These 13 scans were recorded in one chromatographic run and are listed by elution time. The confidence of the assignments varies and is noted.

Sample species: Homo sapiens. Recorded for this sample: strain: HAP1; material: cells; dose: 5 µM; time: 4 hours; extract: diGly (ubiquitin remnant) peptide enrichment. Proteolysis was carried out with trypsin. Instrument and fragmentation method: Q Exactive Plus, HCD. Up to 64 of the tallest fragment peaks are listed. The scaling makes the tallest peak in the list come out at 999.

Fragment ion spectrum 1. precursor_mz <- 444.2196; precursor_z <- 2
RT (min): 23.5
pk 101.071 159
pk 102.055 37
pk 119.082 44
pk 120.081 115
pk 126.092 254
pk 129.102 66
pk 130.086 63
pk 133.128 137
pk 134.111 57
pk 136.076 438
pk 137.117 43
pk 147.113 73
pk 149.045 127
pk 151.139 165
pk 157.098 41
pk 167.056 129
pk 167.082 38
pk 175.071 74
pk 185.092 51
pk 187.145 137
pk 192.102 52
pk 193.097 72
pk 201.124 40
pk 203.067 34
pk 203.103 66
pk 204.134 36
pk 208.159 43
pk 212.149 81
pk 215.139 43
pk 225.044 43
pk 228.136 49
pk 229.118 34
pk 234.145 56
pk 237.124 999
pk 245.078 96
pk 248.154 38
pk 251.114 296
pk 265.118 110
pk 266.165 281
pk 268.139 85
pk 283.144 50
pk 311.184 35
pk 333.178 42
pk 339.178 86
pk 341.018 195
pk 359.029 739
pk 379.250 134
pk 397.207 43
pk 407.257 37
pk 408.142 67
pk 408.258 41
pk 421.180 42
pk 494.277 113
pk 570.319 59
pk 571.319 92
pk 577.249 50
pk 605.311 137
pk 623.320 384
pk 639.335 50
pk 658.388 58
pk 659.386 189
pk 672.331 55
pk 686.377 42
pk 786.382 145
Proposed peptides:
* TYEDIDK(+4) (confident, 99%)
Precursor mass error: +2.8 ppm; Matched intensity: 42%; Species: Homo sapiens
Identified fragments: a2 = 237.124, immonium Y = 136.076, y5 = 623.320, y2 = 266.165, y1 = 151.139, y6 = 786.382, y1-H2O = 133.128, y5-H2O = 605.311, y3 = 379.250, y4 = 494.277, b2 = 265.118, int(YED) = 408.142, y1-NH3 = 134.111, y2-H2O = 248.154, immonium E = 102.055

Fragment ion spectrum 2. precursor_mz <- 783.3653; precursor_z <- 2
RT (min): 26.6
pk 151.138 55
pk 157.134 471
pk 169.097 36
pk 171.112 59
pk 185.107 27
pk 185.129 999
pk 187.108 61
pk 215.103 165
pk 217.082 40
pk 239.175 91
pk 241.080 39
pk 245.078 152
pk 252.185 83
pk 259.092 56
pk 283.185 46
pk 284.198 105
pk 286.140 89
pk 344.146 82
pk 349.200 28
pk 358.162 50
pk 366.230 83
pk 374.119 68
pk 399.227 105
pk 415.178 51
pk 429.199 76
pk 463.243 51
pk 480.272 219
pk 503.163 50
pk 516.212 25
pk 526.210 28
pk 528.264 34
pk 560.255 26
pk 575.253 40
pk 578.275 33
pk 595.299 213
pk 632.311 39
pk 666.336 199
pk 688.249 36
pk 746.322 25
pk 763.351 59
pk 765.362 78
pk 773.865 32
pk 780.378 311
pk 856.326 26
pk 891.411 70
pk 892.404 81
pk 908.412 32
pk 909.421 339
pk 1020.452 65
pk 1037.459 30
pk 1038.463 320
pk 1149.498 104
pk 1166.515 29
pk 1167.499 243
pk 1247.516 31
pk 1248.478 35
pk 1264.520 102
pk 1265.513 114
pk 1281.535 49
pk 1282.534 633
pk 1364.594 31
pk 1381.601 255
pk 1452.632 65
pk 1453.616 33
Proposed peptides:
* LAVDEEENADNNTK(+4) (confident, 99%)
Precursor mass error: +0.4 ppm; Matched intensity: 86%; Species: Homo sapiens
Identified fragments: b2 = 185.129, y11 = 1282.534, a2 = 157.134, y8 = 909.421, y9 = 1038.463, y7 = 780.378, y12 = 1381.601, y10 = 1167.499, y4 = 480.272, y5 = 595.299, y6 = 666.336, int(VD) = 215.103, int(DE) = 245.078, y11-NH3 = 1265.513, b3 = 284.198, b4 = 399.227, y10-H2O = 1149.498, y11-H2O = 1264.520, int(AVD) = 286.140, y3 = 366.230, y2 = 252.185, int(VDE) = 344.146, y8-H2O = 891.411, int(DEE) = 374.119, y9-H2O = 1020.452, y13 = 1452.632, int(VD-CO) = 187.108, int(AV) = 171.112, y7-NH3 = 763.351, int(EE) = 259.092, y1 = 151.138, y4-NH3 = 463.243, int(DEEE) = 503.163, int(DE-CO) = 217.082, y10-H2O^2+ = 575.253, int(EE-H2O) = 241.080, b5 = 528.264, y5-NH3 = 578.275, y3-NH3 = 349.200

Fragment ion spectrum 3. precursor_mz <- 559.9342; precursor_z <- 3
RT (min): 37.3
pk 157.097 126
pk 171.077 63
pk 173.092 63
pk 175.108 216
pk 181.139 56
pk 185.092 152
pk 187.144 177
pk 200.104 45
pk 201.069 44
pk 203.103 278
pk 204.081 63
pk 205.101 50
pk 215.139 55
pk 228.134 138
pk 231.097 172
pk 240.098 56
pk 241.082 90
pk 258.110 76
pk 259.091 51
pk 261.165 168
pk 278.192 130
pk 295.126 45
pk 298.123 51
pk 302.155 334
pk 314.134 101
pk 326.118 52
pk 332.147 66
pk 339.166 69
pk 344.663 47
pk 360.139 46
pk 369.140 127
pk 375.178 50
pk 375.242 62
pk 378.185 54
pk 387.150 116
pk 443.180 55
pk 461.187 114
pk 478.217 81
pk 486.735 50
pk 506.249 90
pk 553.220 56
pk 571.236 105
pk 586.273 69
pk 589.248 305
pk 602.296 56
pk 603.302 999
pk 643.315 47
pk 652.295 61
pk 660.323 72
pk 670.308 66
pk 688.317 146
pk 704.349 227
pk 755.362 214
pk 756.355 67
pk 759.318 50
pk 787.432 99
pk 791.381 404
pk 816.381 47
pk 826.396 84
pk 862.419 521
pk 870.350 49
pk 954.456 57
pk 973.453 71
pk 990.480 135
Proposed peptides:
* TTEEQVQASTPC[+125.0477]PR[+6.0201] (probable, 90%)
Species: Homo sapiens
Identified fragments: y4 = 603.302, y7 = 862.419, y6 = 791.381, y4^2+ = 302.155, b5 = 589.248, b2 = 203.103, y5 = 704.349, a2 = 175.108, int(TE) = 231.097, y2-NH3 = 261.165, b2-H2O = 185.092, b6 = 688.317, int(QV) = 228.134, y8 = 990.480, y2 = 278.192, int(EEQ-H2O) = 369.140, int(EEQ) = 387.150, b4 = 461.187, b5-H2O = 571.236, b3-H2O = 314.134, int(EE-H2O) = 241.082, y3 = 506.249, int(EQ) = 258.110, a6 = 660.323, y8-NH3 = 973.453, y4-NH3 = 586.273, b3 = 332.147, b6-H2O = 670.308, y1 = 181.139, int(EQ-H2O) = 240.098, b4-H2O = 443.180, int(PC[+125.0477]) = 326.118, int(EE) = 259.091, int(PC[+125.0477]-CO) = 298.123, y8-H2O^2+ = 486.735, b7 = 816.381, int(TEE) = 360.139, int(QA) = 200.104

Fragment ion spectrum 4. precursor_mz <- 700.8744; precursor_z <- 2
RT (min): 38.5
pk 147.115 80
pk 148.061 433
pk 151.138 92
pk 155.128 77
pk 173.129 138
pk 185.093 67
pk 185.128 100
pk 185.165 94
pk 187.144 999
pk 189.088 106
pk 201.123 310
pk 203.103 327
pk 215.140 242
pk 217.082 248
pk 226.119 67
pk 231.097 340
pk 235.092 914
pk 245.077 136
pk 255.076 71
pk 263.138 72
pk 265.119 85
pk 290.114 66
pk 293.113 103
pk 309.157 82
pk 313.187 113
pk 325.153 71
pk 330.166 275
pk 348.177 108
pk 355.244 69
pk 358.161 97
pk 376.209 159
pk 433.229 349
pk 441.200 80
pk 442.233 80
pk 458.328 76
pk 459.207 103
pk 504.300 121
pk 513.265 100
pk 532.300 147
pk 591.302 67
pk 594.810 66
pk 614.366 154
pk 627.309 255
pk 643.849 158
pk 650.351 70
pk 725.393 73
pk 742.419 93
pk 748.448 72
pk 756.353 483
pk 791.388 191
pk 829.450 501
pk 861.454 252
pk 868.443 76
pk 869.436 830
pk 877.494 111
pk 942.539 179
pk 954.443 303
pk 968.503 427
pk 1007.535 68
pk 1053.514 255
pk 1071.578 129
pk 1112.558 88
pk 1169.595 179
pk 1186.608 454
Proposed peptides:
* TLDELSQGTTTVK(+8) (confident, 99%)
Precursor mass error: +4.0 ppm; Matched intensity: 30%; Species: Homo sapiens
Identified fragments: a2 = 187.144, y8 = 829.450, y11 = 1186.608, b3 = 330.166, b2 = 215.140, y9 = 942.539, y11-NH3 = 1169.595, y6 = 614.366, y10 = 1071.578, b4 = 459.207, int(LDE) = 358.161, y7 = 742.419, b4-H2O = 441.200, y1 = 155.128, y7-NH3 = 725.393, y12^2+ = 650.351, y3 = 355.244

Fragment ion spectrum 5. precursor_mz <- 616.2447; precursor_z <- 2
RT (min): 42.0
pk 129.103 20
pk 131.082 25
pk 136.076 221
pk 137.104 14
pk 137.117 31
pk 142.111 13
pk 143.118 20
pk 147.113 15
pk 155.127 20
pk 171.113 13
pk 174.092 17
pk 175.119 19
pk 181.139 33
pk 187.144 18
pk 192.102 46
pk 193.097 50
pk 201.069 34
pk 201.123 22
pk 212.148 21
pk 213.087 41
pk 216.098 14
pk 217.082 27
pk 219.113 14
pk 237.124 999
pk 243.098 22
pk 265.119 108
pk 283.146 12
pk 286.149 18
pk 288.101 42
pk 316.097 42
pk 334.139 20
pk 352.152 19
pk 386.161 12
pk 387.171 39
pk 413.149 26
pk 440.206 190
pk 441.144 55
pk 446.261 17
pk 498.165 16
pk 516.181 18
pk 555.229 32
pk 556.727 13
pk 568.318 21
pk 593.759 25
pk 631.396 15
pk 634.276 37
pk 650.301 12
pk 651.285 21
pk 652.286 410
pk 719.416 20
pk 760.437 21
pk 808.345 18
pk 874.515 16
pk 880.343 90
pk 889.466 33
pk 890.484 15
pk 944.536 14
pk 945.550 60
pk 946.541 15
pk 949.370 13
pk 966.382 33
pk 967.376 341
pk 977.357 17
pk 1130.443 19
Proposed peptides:
* TYSC[+125.0477]PDC[+125.0477]GK[+8.0142] (probable, 90%)
Species: Homo sapiens
Identified fragments: a2 = 237.124, y5 = 652.286, y7 = 967.376, immonium Y = 136.076, y3 = 440.206, b2 = 265.119, y6 = 880.343, int(C[+125.0477]PD) = 441.144, int(SC[+125.0477]) = 316.097, int(SC[+125.0477]-CO) = 288.101, int(PD) = 213.087, y5-H2O = 634.276, y4 = 555.229, y1-H2O = 137.117, int(SC[+125.0477]P) = 413.149, y2 = 212.148, y1 = 155.127, b3-H2O = 334.139, b3 = 352.152, y8 = 1130.443, int(PDC[+125.0477]G) = 498.165, y7-H2O = 949.370

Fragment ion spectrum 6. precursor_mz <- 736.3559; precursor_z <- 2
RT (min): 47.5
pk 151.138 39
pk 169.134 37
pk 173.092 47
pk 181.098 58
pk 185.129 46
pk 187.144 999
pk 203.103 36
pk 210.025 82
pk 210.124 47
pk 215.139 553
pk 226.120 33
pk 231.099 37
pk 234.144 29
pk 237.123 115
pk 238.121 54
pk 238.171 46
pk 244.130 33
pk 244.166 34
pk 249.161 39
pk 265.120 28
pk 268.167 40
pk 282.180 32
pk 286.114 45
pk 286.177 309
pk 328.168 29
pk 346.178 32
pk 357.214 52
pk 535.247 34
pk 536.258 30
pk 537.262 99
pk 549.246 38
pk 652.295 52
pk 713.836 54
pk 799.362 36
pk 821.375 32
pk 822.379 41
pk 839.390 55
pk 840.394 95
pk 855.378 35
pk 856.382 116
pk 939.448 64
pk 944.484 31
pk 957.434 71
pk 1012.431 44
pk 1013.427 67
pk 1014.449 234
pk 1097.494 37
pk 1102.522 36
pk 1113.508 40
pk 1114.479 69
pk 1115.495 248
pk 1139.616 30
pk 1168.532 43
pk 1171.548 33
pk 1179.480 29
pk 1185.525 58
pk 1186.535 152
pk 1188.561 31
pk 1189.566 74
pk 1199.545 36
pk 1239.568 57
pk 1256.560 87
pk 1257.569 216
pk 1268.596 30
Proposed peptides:
* TLAATGTGFDC[+125.0477]ASK[+4.0251] (probable, 90%)
Species: Homo sapiens
Identified fragments: a2 = 187.144, b2 = 215.139, b3 = 286.177, y10 = 1115.495, y9 = 1014.449, y12 = 1257.569, y11 = 1186.535, y7 = 856.382, y4 = 537.262, y8 = 957.434, y12-H2O = 1239.568, y5 = 652.295, b4 = 357.214, int(AT) = 173.092, int(LA) = 185.129, y2 = 238.171, y11-H2O = 1168.532, b3-H2O = 268.167, y1 = 151.138, y10-H2O^2+ = 549.246, y10-H2O = 1097.494, y6 = 799.362, int(AAT-H2O) = 226.120, int(AAT) = 244.130

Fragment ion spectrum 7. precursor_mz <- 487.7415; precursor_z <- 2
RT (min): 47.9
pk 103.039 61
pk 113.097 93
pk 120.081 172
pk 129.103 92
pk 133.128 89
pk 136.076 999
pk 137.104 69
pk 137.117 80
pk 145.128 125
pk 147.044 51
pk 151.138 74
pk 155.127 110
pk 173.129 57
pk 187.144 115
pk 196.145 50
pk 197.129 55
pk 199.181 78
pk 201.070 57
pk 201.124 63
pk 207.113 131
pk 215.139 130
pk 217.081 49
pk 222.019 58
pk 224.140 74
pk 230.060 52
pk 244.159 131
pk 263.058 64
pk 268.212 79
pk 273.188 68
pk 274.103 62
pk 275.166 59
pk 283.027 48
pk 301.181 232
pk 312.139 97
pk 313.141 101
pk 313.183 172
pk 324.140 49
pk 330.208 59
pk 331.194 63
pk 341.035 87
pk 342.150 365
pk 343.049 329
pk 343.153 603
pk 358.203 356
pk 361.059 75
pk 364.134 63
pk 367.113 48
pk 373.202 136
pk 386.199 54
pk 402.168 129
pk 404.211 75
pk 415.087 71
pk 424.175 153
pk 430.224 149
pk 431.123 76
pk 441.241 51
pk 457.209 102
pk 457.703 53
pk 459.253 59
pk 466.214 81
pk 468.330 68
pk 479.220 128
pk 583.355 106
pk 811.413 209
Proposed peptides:
* YC[+125.0477]DSLLK[+8.0142] (probable, 85%)
Species: Homo sapiens
Identified fragments: immonium Y = 136.076, y6 = 811.413, y1 = 155.127, y5 = 583.355, y1-H2O = 137.117, y2 = 268.212, int(C[+125.0477]DS) = 431.123, y4 = 468.330, a2 = 364.134

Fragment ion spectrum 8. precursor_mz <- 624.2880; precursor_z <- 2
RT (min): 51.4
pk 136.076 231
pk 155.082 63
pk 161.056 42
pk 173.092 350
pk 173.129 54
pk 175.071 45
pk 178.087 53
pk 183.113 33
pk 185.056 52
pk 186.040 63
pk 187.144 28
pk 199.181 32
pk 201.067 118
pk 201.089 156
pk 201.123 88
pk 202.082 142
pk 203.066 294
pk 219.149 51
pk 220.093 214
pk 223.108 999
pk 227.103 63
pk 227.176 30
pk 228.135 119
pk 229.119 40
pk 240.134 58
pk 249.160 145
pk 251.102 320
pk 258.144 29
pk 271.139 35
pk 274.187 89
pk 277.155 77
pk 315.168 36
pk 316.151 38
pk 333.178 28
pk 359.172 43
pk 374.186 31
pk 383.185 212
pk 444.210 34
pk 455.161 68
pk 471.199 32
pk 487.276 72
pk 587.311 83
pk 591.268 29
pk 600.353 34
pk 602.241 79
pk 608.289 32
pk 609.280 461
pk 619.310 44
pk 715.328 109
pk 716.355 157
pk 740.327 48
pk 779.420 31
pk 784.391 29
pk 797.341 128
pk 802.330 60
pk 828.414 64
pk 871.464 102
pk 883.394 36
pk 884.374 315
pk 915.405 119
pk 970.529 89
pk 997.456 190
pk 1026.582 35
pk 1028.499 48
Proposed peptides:
* SYLSGMPEC[+125.0477]K[+8.0142] (likely, 65%)
Identified fragments: a2 = 223.108, y4 = 609.280, b2 = 251.102, y7 = 884.374, immonium Y = 136.076, y2 = 383.185, y8 = 997.456, int(YL-CO) = 249.160, y6 = 797.341, int(LS) = 201.123, int(YL) = 277.155, int(PEC[+125.0477]) = 455.161, int(PE) = 227.103, int(LSG-H2O) = 240.134, int(LS-CO) = 173.129, y5 = 740.327, int(LS-H2O) = 183.113, y4-H2O = 591.268, int(LSG) = 258.144

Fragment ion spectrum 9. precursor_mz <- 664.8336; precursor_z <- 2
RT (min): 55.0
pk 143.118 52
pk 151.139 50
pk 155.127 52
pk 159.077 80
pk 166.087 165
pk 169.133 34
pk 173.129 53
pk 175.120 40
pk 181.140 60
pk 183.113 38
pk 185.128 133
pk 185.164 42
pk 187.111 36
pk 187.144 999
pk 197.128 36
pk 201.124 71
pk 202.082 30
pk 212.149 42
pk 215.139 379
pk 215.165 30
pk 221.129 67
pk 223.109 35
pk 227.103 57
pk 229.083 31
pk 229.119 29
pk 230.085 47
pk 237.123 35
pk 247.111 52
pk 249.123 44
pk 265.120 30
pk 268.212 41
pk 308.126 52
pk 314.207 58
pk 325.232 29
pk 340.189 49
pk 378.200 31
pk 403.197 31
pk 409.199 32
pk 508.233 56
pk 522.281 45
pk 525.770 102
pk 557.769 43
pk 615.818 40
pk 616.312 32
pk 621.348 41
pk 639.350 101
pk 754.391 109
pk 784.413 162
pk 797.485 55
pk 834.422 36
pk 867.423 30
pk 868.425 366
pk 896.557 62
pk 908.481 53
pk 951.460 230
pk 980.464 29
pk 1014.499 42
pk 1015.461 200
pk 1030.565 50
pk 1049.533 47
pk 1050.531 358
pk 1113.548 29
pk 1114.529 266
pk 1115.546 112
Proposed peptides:
* TIVM[+15.9949]NDC[+125.0477]IIR[+10.0083] (probable, 85%)
Species: Homo sapiens
Identified fragments: a2 = 187.144, b2 = 215.139, y6 = 868.425, y8-CH4SO = 1050.531, y8 = 1114.529, y7-CH4SO = 951.460, y7 = 1015.461, y1 = 185.128, y8-CH4SO^2+ = 525.770, y4 = 639.350, b3 = 314.207, y7^2+ = 508.233, int(VM[+15.9949]) = 247.111, y8^2+ = 557.769, y4-H2O = 621.348, b2-H2O = 197.128

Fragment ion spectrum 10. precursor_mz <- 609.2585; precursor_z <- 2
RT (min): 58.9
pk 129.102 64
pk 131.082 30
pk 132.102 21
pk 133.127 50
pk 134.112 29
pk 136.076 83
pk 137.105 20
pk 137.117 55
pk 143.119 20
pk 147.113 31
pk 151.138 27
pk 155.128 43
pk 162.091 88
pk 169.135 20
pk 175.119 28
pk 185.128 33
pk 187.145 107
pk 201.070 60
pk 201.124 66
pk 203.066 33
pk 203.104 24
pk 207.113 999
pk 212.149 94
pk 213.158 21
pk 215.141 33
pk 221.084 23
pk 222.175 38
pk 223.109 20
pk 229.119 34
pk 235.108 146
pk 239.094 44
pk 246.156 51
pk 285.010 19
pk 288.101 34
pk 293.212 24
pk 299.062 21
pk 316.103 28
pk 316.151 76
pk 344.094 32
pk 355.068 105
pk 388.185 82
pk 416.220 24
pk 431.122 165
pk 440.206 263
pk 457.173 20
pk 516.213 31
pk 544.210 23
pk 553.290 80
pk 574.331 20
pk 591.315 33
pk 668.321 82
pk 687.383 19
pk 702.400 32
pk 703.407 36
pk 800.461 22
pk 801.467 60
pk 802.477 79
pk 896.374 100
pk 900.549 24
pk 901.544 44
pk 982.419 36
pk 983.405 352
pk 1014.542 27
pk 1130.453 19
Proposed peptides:
* SFSC[+125.0477]DIC[+125.0477]GK[+8.0142] (probable, 90%)
Species: Homo sapiens
Identified fragments: a2 = 207.113, y7 = 983.405, y3 = 440.206, int(SC[+125.0477]D) = 431.122, b2 = 235.108, y6 = 896.374, y2 = 212.149, y5 = 668.321, y4 = 553.290, int(DI-CO) = 201.124, y1-H2O = 137.117, y1 = 155.128, int(DI) = 229.119, int(C[+125.0477]D) = 344.094, int(SC[+125.0477]DI) = 544.210, int(C[+125.0477]DI) = 457.173

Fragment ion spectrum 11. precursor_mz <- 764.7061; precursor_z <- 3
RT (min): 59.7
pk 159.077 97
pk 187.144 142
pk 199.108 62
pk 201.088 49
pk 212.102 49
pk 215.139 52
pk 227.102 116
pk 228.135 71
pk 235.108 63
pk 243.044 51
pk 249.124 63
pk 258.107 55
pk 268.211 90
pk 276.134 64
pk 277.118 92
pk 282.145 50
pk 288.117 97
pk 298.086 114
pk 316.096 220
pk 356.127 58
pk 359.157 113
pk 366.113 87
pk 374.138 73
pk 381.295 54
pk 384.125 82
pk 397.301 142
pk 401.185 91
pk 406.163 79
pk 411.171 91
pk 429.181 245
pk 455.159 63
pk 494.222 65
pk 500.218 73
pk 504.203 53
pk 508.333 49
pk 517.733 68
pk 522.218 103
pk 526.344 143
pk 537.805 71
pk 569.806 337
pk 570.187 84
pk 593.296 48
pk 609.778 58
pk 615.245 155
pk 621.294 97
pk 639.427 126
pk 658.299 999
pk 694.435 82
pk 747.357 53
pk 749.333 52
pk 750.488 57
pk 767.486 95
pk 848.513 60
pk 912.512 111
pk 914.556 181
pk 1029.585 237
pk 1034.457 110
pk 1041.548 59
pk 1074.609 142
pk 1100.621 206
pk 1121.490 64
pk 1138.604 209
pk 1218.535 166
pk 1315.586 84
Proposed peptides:
* TGEAYVQFEEPEM(ox)ANQALLK(+8) (confident, 99%)
Precursor mass error: +4.1 ppm; Matched intensity: 29%; Species: Homo sapiens
Identified fragments: y10^2+ = 569.806, y10 = 1138.604, y10-CH4SO = 1074.609, b4 = 359.157, y8 = 912.512, b5 = 522.218, b2 = 159.077, b3 = 288.117, b6 = 621.294, y2 = 268.211, y6 = 694.435, int(FEE) = 406.163, int(PEM(ox)) = 374.138, y10-CH4SO^2+ = 537.805, a5 = 494.222, y8-CH4SO = 848.513, y9 = 1041.548, int(PEM(ox)-H2O) = 356.127, int(GEA) = 258.107, y3 = 381.295, a6 = 593.296

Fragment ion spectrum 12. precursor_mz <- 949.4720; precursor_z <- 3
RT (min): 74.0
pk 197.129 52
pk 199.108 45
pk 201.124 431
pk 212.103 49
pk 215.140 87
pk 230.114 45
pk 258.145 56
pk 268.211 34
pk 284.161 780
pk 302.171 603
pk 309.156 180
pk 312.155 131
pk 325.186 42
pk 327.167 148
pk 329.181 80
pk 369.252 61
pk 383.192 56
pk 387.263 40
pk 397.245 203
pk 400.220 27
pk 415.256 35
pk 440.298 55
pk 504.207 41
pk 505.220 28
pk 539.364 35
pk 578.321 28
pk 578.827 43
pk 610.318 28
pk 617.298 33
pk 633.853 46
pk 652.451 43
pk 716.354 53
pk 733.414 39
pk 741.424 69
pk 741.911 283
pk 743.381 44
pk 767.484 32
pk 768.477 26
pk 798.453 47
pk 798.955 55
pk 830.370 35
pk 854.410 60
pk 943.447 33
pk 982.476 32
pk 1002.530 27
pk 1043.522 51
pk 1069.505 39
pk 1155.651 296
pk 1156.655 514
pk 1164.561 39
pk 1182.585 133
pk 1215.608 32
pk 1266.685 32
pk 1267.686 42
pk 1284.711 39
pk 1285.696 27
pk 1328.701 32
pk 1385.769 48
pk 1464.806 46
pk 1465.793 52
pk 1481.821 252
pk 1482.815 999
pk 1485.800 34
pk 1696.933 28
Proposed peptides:
* TVQPVAM(ox)GPDGLPVDASSVSNNYIQTLG (possible, 60%)
Identified fragments: b2 = 201.124, b12 = 1182.585, b3-NH3 = 312.155, b3 = 329.181, b7 = 743.381, b12-H2O = 1164.561, b11 = 1069.505, parent-H2O^3+ = 943.447, b6-H2O = 578.321, y4-H2O = 400.220

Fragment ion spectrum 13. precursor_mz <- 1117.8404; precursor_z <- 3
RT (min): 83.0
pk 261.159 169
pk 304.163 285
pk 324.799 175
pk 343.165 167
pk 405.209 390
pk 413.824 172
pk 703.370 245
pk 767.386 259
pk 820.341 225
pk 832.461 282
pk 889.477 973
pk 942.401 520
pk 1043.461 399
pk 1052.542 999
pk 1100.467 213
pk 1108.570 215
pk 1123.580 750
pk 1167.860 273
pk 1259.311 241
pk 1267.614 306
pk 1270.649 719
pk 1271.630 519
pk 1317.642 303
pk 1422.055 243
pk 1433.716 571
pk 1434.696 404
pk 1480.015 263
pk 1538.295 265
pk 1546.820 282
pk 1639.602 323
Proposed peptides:
* NSGC[+125.0477]K[+114.0429]DVTGPDEESFLYFAYGSNLLTER (probable, 90%)
Species: Homo sapiens
Identified fragments: y9 = 1052.542, y8 = 889.477, y10 = 1123.580, y11 = 1270.649, y12 = 1433.716, y3 = 405.209, y2 = 304.163, y7 = 832.461